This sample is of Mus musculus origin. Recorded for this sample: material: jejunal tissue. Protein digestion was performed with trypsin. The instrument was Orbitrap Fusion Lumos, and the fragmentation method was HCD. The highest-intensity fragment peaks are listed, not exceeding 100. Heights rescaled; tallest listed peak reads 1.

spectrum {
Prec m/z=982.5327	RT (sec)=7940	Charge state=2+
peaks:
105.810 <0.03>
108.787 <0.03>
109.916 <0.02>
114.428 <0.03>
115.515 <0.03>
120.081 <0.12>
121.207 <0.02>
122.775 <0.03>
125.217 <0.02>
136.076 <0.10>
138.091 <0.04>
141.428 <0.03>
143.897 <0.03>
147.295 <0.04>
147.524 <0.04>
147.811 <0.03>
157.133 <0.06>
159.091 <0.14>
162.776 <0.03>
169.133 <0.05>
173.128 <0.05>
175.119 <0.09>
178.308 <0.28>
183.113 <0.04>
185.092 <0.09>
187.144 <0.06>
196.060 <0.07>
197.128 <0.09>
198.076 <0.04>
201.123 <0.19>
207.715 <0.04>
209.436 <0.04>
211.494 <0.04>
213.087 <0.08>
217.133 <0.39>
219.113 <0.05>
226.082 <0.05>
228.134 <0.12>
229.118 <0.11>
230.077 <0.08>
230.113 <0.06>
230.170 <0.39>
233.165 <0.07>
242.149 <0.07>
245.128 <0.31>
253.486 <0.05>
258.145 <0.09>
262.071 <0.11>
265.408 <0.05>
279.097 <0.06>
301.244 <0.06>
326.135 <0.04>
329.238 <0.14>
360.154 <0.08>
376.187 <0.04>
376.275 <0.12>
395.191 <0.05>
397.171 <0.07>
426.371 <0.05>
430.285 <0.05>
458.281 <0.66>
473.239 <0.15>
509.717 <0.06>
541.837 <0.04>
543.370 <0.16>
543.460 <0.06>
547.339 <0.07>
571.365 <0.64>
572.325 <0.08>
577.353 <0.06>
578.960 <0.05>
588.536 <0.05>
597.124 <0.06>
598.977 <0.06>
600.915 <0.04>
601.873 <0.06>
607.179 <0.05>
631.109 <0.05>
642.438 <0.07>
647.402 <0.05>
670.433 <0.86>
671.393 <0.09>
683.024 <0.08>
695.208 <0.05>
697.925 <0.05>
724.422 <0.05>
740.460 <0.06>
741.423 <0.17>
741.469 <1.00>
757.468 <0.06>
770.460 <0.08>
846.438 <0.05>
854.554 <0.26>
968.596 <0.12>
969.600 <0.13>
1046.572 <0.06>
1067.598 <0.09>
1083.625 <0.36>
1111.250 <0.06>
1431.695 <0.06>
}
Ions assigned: b1 at 329.24 | b2 at 458.28 | b3 at 571.37 | b4 at 670.43 | b5 at 741.47 | b6 at 854.55 | b7 at 968.60 | b8 at 1083.63 | y2-NH3 at 279.10 | a1 at 301.24 | a2 at 430.29 | a3 at 543.37 | a4 at 642.44 | internal DP-CO at 185.09 | internal ID-CO at 201.12 | internal DP at 213.09 | internal PF-CO at 217.13 | internal IN at 228.13 | internal ID at 229.12 | internal ND at 230.08 | internal PF at 245.13 | internal DPF at 360.15 | internal FID at 376.19 | internal DPFI at 473.24 | imm. F at 120.08 | imm. Y at 136.08 | whole tag at 230.17 | b7 M+1 at 969.60
Candidate: (tmt)-VEIVAINDPFIDLNY
Match probability: 99%
Modifications: a TMT 6/10/11-plex tag on the N-terminus
Molecular formula: C89[13C]4H143N18[15N]O27
Monoisotopic mass: 1963.0505 Da
Precursor error: +0.2 ppm
Precursor neutral mass: 1963.051 Da